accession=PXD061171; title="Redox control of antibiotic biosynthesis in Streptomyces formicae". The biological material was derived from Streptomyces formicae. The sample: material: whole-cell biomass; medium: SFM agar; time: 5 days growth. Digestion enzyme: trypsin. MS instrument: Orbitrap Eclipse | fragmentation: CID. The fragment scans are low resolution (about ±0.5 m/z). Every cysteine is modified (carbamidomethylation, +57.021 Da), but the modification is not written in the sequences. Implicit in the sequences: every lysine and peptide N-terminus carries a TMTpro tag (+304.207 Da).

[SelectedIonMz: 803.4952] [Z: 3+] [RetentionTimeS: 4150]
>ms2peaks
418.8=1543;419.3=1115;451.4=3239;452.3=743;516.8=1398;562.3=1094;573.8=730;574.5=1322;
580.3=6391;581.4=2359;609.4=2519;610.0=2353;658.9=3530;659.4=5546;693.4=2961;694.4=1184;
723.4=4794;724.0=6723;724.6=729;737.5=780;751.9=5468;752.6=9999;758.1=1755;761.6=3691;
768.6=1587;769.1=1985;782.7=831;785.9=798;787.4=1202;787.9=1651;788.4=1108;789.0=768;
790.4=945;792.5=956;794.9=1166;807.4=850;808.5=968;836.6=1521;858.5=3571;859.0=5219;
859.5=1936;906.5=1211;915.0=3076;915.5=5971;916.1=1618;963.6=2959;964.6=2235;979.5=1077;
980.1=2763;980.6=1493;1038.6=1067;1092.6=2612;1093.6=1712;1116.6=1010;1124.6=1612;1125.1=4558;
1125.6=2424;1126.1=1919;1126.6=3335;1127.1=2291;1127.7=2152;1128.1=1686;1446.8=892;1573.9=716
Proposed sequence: KVPVNAVEGVNIEK, firm
Modifications: only the fixed ones; Elemental formula: C90[13C]21H189N21[15N]6O30; Theoretical neutral mass: 2407.4620 Da; Protein match: Succinate--CoA ligase [ADP-forming] subunit beta (sucC, A0A291QEH8); Protein positions: 139-152; Neutral mass: 2407.464 Da; Peptide ends: one end was not made by the enzyme; Order not shown by the fragments: P3-V4
Labelled peaks:
- 451.4: y1+
- 580.3: y2+
- 693.4: y3+
- 807.4: y4+
- 906.5: y5+
- 963.6: y6+
- 1092.6: y7+
- 787.4: y12++
- 737.5: b1+
- 418.8: b2++
- 516.8: b4++
- 573.8: b5++
- 609.4: b6++
- 658.9: b7++
- 723.4: b8++
- 751.9: b9++
- 859.0: b11++
- 915.5: b12++
- 980.1: b13++
- 562.3: y2-H2O+
- 790.4: y4-NH3+
- 792.5: b10-H2O++
- 808.5: a2+
- 1573.9: a10+
- 836.6: y13++ or b2+
- 452.3: y1+ iso1
- 581.4: y2+ iso1
- 694.4: y3+ iso1
- 964.6: y6+ iso1
- 1093.6: y7+ iso1